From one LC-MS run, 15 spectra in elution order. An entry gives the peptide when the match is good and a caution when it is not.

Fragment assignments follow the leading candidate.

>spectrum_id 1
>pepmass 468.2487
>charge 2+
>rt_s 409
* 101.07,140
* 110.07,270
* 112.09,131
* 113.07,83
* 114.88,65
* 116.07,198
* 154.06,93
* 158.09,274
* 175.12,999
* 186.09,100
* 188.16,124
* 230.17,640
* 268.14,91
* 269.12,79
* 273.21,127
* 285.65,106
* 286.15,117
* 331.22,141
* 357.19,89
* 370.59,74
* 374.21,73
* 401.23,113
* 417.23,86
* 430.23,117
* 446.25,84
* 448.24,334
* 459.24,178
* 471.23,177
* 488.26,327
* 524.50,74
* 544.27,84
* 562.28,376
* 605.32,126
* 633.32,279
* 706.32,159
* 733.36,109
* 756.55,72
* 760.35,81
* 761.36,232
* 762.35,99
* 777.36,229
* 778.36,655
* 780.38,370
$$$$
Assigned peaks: -
Peptide: no peptide assigned

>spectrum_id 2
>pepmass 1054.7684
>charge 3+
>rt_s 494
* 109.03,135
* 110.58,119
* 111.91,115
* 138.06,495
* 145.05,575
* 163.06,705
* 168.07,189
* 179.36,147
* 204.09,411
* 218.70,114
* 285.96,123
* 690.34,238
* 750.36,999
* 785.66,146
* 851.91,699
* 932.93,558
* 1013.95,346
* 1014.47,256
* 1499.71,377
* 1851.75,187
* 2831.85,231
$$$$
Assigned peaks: -
Peptide: no reliable match

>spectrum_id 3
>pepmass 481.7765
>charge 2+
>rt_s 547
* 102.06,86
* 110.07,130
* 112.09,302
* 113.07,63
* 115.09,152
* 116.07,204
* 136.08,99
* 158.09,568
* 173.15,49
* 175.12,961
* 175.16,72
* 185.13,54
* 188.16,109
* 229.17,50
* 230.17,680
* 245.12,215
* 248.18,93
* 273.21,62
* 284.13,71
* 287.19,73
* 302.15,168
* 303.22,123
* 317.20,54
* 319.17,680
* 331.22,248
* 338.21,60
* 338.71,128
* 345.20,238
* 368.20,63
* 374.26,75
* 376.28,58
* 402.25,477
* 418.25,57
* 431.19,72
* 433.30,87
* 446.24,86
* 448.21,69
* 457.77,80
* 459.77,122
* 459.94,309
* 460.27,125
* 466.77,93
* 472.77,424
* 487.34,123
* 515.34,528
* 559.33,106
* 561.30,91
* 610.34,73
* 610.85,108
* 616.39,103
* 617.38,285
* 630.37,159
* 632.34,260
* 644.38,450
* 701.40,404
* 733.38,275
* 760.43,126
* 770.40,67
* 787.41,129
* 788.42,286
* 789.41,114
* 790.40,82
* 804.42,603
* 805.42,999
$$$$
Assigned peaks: y1 +R = 175.12; y3 +GS = 319.17; y4 +E = 448.21; y5 +I = 561.30; y6 +A = 632.34; b1 +[TMT6plex]-T = 331.22; b2 +A = 402.25; b3 +I = 515.34; b4 +E = 644.38; b5 +G = 701.40; y1-NH3 = 158.09; y2-NH3 = 245.12; y3-NH3 = 302.15; y4-NH3 = 431.19; a1 = 303.22; a2 = 374.26; a3 = 487.34; prec-H2O++ = 472.77; internal AI = 185.13; E immonium = 102.06; R-NH3 immonium = 112.09; whole tag = 230.17
Peptide: [TMT6plex]-TAIEGSR
Posterior probability: 0.90

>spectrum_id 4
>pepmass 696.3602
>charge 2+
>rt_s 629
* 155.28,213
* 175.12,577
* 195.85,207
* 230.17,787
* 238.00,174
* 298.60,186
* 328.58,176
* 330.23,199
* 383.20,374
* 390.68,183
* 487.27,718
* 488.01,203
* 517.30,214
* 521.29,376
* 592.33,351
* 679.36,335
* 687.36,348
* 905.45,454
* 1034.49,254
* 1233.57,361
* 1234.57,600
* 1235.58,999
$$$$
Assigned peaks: y1 +R = 175.12; y4 +SPQ = 487.27; y9 = 1034.49; b3 +[TMT6plex]-GAY = 521.29; b4 +A = 592.33; b5 +S = 679.36; b7 +PE = 905.45; y3-NH3 = 383.20; a2 = 330.23; prec-H2O++ = 687.36; whole tag = 230.17
Peptide: [TMT6plex]-GAYASPESPQR
Posterior probability: 0.90

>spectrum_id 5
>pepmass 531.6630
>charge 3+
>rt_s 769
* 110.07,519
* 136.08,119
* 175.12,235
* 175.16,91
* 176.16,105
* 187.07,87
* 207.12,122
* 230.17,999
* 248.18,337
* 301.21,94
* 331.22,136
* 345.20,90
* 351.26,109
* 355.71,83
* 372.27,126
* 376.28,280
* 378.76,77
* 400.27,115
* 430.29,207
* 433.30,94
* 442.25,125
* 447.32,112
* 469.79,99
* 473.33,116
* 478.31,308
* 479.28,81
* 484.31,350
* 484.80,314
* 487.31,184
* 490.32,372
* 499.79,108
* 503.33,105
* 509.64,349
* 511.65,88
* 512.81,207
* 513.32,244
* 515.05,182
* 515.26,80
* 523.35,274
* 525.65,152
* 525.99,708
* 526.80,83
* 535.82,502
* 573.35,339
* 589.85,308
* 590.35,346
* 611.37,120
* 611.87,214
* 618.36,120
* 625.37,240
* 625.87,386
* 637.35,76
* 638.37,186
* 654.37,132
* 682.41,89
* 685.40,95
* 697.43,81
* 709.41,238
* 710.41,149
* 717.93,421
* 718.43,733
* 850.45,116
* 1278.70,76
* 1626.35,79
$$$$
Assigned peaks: y1 +K[TMT6plex] = 376.28; y2 +F = 523.35; y3 +D = 638.37; y5 +PD = 850.45; b2++ +[TMT6plex]-K[TMT6plex]R = 372.27; b4++ +PD = 478.31; b5++ +D = 535.82; b4-NH3++ = 469.79; prec-H2O+++ = 525.65; prec-NH3+++ = 525.99; whole tag = 230.17
Peptide: [TMT6plex]-K[TMT6plex]RPDDFK[TMT6plex]
Posterior probability: 0.55

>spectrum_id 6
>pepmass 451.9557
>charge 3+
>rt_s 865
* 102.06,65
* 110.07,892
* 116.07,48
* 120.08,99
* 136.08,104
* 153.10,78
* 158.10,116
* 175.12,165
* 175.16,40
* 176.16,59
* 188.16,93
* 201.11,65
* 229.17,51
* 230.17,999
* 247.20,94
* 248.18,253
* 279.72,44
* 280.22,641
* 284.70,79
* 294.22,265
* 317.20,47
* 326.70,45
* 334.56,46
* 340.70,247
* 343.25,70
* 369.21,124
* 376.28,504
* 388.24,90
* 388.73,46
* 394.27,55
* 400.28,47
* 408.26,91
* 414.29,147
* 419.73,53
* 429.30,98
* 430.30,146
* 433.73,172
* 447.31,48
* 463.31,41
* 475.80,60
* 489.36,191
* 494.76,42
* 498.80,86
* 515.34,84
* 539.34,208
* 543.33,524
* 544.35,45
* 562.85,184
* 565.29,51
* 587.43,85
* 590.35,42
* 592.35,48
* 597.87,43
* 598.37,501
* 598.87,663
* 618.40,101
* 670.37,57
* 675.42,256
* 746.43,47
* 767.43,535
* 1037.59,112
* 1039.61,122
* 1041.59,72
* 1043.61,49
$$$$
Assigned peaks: -
Peptide: unknown

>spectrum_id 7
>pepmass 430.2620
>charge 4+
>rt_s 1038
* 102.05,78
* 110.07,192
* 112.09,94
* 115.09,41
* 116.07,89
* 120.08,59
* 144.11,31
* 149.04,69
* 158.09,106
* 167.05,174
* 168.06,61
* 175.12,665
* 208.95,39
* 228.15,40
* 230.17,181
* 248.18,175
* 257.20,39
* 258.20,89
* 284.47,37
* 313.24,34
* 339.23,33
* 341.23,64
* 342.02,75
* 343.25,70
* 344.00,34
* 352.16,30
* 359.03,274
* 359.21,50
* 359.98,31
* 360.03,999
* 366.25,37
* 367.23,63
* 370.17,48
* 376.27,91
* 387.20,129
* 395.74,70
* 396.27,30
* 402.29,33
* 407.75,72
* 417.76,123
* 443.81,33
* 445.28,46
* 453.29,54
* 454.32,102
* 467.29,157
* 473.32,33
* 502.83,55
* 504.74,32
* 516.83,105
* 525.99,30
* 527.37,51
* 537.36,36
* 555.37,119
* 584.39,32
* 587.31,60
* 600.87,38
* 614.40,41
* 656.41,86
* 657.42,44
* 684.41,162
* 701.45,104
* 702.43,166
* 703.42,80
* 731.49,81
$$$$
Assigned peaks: y1 +R = 175.12; y3 +PD = 387.20; y5 +SL = 587.31; b5++ = 417.76; b6++ +V = 467.29; b7++ +V = 516.83; y1-NH3 = 158.09; y3-NH3 = 370.17; b9-H2O++ = 600.87; b10-H2O++ = 657.42; H immonium = 110.07; R-NH3 immonium = 112.09; whole tag = 230.17
Peptide: [TMT6plex]-RPLHTVVVSLPDR
Posterior probability: 0.75

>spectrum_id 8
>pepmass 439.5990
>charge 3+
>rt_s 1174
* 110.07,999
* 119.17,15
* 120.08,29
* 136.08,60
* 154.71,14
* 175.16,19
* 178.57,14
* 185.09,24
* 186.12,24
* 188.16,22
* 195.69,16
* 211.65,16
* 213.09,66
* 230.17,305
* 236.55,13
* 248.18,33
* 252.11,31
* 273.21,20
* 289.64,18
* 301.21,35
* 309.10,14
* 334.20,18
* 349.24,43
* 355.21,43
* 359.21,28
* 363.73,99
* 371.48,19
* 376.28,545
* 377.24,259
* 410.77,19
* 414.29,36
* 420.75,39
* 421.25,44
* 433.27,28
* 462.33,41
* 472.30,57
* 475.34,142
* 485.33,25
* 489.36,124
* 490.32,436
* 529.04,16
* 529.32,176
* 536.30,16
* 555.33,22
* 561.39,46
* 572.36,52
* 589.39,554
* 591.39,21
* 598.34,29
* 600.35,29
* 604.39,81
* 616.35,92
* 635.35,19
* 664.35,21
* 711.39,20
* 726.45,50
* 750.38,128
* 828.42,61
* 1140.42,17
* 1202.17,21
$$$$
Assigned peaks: y1 +K[TMT6plex] = 376.28; y2 +I = 489.36; y3 +D = 604.39; b1 +[TMT6plex]-A = 301.21; b2 +L = 414.29; b3 +D = 529.32; b4 +S = 616.35; b6 +PD = 828.42; b4-H2O = 598.34; a1 = 273.21; whole tag = 230.17
Peptide: [TMT6plex]-ALDSPDIK[TMT6plex]
Posterior probability: 0.98

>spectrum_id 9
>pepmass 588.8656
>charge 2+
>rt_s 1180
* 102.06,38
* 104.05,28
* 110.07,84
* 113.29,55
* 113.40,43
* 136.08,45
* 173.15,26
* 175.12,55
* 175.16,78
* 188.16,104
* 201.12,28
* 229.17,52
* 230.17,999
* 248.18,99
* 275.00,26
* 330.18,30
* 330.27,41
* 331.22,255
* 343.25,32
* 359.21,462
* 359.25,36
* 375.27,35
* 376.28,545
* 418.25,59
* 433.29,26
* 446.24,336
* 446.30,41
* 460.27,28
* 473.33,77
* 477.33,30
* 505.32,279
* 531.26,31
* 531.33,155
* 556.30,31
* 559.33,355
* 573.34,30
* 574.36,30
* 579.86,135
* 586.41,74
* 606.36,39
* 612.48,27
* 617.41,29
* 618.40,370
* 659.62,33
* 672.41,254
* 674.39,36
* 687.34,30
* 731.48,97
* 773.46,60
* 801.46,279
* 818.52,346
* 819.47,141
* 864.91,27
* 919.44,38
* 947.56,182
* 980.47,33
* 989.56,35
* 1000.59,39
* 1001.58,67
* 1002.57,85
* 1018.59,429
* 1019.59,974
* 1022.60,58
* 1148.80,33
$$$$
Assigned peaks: -
Peptide: no reliable match

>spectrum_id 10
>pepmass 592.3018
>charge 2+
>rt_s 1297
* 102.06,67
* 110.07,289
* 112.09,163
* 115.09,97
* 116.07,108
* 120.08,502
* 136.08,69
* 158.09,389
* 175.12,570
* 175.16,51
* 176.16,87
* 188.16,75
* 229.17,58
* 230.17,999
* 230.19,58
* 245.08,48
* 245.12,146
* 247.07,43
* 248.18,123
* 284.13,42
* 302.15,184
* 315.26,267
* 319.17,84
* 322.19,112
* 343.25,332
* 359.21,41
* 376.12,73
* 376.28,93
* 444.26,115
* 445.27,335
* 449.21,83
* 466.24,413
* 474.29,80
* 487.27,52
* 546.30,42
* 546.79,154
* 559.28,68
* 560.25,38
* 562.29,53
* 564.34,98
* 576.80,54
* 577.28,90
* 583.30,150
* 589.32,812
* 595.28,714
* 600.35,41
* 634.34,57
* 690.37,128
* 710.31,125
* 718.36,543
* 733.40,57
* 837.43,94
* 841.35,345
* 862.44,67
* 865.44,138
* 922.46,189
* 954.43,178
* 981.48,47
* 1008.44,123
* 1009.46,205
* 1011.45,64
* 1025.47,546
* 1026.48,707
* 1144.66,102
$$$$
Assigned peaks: -
Peptide: none found

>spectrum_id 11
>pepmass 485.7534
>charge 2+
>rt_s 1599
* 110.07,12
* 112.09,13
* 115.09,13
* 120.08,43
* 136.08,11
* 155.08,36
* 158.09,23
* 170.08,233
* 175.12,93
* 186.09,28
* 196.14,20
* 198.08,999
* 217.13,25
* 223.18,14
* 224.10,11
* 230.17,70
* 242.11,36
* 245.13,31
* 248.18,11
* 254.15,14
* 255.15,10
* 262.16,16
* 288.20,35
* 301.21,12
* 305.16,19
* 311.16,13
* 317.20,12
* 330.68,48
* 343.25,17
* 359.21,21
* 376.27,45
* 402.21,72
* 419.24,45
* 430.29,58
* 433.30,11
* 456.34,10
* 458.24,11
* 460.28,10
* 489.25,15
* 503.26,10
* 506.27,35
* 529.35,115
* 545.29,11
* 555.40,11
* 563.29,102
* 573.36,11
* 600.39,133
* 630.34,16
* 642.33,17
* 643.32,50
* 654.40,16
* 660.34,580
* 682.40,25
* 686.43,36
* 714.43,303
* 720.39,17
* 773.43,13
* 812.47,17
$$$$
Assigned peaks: -
Peptide: no reliable match

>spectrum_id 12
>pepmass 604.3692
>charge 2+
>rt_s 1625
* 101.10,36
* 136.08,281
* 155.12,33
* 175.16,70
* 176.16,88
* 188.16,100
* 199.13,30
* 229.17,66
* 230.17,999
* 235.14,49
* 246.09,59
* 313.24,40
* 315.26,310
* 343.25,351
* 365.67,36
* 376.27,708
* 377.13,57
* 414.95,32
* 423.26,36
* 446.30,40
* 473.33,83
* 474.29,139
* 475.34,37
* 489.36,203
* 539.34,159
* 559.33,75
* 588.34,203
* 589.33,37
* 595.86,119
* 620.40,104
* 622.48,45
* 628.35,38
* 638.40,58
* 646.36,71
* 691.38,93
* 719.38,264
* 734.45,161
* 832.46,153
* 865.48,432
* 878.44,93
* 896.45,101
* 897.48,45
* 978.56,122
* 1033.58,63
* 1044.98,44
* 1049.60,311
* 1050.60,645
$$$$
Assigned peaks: -
Peptide: no peptide assigned

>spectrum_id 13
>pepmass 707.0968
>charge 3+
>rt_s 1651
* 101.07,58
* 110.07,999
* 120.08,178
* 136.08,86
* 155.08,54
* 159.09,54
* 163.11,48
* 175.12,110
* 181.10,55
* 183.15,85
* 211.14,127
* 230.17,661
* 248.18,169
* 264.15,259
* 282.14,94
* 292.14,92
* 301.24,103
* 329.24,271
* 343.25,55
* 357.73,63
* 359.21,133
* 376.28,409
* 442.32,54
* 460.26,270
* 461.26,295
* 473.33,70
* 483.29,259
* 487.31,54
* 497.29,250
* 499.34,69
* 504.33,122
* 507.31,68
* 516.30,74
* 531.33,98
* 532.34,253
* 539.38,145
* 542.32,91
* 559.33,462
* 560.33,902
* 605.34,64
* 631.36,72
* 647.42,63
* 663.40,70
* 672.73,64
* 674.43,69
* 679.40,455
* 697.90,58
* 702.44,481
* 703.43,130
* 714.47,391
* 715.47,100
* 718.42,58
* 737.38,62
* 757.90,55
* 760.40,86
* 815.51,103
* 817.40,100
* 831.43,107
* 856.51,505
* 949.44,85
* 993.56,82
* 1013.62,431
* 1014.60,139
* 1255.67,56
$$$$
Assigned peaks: y1 +K[TMT6plex] = 376.28; y2 +Q = 504.33; y4 +PL = 714.47; y4++ = 357.73; y5 +T = 815.51; y7 +PT = 1013.62; y7++ = 507.31; b1 +[TMT6plex]-V = 329.24; b3 +PL = 539.38; b4 +Y = 702.44; b6 +PG = 856.51; b7 +H = 993.56; b7++ = 497.29; y2-NH3 = 487.31; a1 = 301.24; internal PGH = 292.14; Q immonium = 101.07; H immonium = 110.07; Y immonium = 136.08; whole tag = 230.17
Peptide: [TMT6plex]-VPLYPGHIPTTPLQK[TMT6plex]
Posterior probability: 0.95

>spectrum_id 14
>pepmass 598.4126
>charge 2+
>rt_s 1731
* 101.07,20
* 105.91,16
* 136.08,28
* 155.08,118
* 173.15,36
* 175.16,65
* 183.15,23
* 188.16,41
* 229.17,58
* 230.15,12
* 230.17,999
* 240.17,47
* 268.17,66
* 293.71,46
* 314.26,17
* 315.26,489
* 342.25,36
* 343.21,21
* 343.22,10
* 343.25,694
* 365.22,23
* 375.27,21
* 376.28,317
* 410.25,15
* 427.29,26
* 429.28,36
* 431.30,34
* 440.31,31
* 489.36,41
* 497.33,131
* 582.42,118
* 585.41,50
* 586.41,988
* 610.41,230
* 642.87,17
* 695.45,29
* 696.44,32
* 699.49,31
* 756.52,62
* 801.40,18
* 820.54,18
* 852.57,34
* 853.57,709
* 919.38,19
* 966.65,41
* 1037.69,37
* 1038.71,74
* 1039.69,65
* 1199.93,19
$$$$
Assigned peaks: y1 +K[TMT6plex] = 376.28; y2 +I = 489.36; y3 +P = 586.41; y4 +I = 699.49; y5 +G = 756.52; y6 +P = 853.57; y6++ = 427.29; b1 +[TMT6plex]-L = 343.25; b2 +P = 440.31; b3 +G = 497.33; b4 +I = 610.41; b6 +PI = 820.54; a1 = 315.26; a4 = 582.42; internal PG = 155.08; internal PGI = 268.17; internal PGIP = 365.22; whole tag = 230.17
Peptide: [TMT6plex]-LPGIPIK[TMT6plex]
Posterior probability: 0.85

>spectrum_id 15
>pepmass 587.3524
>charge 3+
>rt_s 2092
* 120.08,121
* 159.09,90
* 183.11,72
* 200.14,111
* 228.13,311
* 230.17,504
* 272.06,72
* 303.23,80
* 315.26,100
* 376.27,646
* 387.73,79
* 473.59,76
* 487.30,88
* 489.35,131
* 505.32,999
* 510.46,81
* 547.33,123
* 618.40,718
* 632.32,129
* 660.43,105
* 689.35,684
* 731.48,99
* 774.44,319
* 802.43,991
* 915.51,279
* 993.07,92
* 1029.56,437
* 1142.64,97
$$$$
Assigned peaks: y1 +K[TMT6plex] = 376.27; y2 +E = 505.32; y3 +L = 618.40; y4 +I = 731.48; b3 +[TMT6plex]-LC[Carbamidomethyl]E = 632.32; b4 +G = 689.35; b5 +I = 802.43; b6 +L = 915.51; b7 +N = 1029.56; b8 +I = 1142.64; y2-H2O = 487.30; a1 = 315.26; a5 = 774.44; internal LN-CO = 200.14; internal LN = 228.13; whole tag = 230.17
Peptide: [TMT6plex]-LC[Carbamidomethyl]EGILNILEK[TMT6plex]
Posterior probability: 0.99

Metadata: Derived from Gallus gallus. The proteins underwent trypsin digestion. The spectra come from Q Exactive Plus, and fragmentation was by HCD.